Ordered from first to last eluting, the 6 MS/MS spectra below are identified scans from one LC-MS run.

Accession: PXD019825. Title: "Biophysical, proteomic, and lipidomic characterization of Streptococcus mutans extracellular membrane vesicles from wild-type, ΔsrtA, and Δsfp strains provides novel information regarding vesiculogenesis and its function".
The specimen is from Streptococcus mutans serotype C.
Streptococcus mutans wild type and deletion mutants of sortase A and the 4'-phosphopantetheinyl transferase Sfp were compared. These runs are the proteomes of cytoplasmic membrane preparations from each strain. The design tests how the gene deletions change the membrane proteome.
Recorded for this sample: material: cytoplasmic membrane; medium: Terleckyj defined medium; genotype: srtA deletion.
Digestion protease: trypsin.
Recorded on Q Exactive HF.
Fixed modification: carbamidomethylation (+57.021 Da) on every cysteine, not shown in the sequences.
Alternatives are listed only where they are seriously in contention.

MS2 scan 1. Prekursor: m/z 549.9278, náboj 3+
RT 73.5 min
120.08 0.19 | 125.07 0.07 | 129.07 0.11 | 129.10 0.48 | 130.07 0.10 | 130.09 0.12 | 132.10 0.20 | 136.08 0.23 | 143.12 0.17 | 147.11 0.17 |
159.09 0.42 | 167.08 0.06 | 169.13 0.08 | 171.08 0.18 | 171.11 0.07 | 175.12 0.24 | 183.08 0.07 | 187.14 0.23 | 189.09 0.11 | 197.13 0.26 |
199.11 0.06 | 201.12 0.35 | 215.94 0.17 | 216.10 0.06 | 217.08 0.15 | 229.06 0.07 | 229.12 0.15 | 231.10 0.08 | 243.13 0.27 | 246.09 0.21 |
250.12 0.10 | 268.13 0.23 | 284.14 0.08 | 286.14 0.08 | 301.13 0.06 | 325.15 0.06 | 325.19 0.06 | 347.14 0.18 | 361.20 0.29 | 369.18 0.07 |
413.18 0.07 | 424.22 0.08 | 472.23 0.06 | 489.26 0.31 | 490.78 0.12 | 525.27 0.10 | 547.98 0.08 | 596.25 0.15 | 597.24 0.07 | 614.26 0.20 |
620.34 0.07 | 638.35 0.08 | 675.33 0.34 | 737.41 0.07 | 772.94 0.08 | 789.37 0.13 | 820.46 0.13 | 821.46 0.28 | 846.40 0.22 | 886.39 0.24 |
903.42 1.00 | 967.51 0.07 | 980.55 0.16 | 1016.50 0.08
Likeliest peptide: MNTPSTIGGNWQWR
Probability: 0.99
Could also be: none in contention
Ions assigned:
- y_1, 175.12
- y_2, 361.20
- y_3, 489.26
- y_4, 675.33
- y_5, 789.37
- y_6, 846.40
- y_7, 903.42
- y_8, 1016.50
- b_2, 246.09
- b_3, 347.14
- y_3-NH3, 472.23
- y_7-NH3, 886.39
- b_2-NH3, 229.06
- b_6-H2O, 614.26
- internal-TPS-H2O, 268.13
- internal-TPS, 286.14
- imm W, 159.09

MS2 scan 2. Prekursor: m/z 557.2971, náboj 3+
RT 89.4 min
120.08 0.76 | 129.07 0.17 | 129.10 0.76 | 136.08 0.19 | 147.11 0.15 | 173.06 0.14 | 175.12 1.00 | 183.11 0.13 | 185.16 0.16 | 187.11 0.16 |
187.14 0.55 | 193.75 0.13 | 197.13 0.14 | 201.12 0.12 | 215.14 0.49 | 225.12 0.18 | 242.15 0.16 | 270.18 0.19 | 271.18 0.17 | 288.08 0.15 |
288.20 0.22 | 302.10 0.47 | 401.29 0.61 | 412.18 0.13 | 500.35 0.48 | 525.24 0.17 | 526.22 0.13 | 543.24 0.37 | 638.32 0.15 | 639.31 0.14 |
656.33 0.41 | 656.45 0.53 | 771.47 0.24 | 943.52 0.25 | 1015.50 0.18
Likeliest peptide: IQEDLGLQDQEILR
Probability: 0.90
Could also be: none in contention
Ions assigned:
- y_1, 175.12
- y_2, 288.20
- y_3, 401.29
- b_2, 242.15
- b_6, 656.33
- y_2-NH3, 271.18
- b_2-NH3, 225.12
- b_6-NH3, 639.31

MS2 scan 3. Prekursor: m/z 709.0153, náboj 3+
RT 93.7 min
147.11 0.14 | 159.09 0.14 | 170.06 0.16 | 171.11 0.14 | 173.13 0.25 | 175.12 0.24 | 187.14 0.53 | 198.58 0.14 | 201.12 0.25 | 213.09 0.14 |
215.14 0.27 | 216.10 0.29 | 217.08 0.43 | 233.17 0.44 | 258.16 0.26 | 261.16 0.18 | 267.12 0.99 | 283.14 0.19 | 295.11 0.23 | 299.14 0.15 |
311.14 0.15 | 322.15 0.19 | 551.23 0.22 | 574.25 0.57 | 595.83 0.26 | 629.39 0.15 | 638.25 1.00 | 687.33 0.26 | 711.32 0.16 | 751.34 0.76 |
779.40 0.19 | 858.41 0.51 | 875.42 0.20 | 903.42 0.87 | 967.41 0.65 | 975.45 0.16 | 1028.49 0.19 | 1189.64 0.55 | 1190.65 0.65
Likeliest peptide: IFNNESGLLGISELSNDM[+15.9949]R
Probability: 0.90
Could also be: none in contention
Ions assigned:
- y_1, 175.12
- y_2, 322.15
- y_4, 551.23
- y_5, 638.25
- y_6, 751.34
- y_8, 967.41
- b_2, 261.16
- b_8, 875.42
- y_2-CH4SO, 258.16
- y_5-CH4SO, 574.25
- y_6-CH4SO, 687.33
- y_8-CH4SO, 903.42
- b_10-NH3, 1028.49
- a_2, 233.17
- internal-GL, 171.11
- internal-IS-CO, 173.13
- internal-IS, 201.12
- internal-ES, 217.08

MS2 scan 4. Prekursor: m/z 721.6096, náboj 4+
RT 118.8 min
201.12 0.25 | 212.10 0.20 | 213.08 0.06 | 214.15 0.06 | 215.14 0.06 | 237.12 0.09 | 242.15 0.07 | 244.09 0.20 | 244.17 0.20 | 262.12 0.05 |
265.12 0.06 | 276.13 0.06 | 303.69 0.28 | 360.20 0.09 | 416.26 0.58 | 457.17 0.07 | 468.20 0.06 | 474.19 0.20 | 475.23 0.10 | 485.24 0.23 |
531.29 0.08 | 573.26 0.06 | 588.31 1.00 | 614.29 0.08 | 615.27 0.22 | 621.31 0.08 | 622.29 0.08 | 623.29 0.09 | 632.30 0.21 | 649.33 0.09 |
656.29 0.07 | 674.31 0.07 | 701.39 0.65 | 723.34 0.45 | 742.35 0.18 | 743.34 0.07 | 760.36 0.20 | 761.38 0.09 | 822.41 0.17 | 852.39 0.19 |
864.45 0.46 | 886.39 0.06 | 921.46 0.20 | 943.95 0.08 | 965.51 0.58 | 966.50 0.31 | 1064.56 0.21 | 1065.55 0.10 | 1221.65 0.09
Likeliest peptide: QIENFQPNFDVTETGVVTYIGDGIAR
Probability: 0.90
Could also be: none in contention
Ions assigned:
- y_4, 416.26
- y_5, 531.29
- y_6, 588.31
- y_7, 701.39
- y_8, 864.45
- y_9, 965.51
- y_10, 1064.56
- b_2, 242.15
- b_4, 485.24
- b_5, 632.30
- b_6, 760.36
- b_4-NH3, 468.20
- b_5-H2O, 614.29
- b_5-NH3, 615.27
- b_6-H2O, 742.35
- b_6-NH3, 743.34
- a_2, 214.15
- internal-VT, 201.12
- internal-PN, 212.10
- internal-TY-CO, 237.12
- internal-EN, 244.09
- internal-NF, 262.12
- internal-TY, 265.12
- internal-FQ, 276.13
- internal-PNFDV, 573.26
- internal-PNFDVT, 674.31

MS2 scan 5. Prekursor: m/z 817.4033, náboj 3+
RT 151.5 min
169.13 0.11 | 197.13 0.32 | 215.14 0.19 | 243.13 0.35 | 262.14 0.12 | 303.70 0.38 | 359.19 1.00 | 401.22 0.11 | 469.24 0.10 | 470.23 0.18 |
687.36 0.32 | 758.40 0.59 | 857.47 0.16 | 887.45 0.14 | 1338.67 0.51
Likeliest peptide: IESMVDLVIEADDYVASIQPDK
Probability: 0.90
Could also be: none in contention
Ions assigned:
- y_2, 262.14
- y_3, 359.19
- y_6, 687.36
- y_7, 758.40
- y_8, 857.47
- b_2, 243.13
- b_8, 887.45
- y_4-H2O, 469.24
- y_4-NH3, 470.23
- a_2, 215.14

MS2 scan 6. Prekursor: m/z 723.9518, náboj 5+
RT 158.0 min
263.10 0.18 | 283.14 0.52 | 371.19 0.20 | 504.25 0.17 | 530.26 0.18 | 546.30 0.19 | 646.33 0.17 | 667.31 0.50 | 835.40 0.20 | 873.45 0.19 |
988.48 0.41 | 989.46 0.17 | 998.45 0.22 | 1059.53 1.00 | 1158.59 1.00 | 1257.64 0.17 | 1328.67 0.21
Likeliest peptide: YFGGEIPAYVENVTDFDADLAAVVADNLAQYHK
Probability: 0.90
Could also be: none in contention
Ions assigned:
- y_5, 646.33
- y_7, 873.45
- y_8, 988.48
- y_9, 1059.53
- y_9^2, 530.26
- y_10, 1158.59
- y_11, 1257.64
- y_12, 1328.67
- b_6, 667.31
- b_8, 835.40
- b_9, 998.45
- a_2, 283.14
- internal-DF, 263.10
- internal-ADLA, 371.19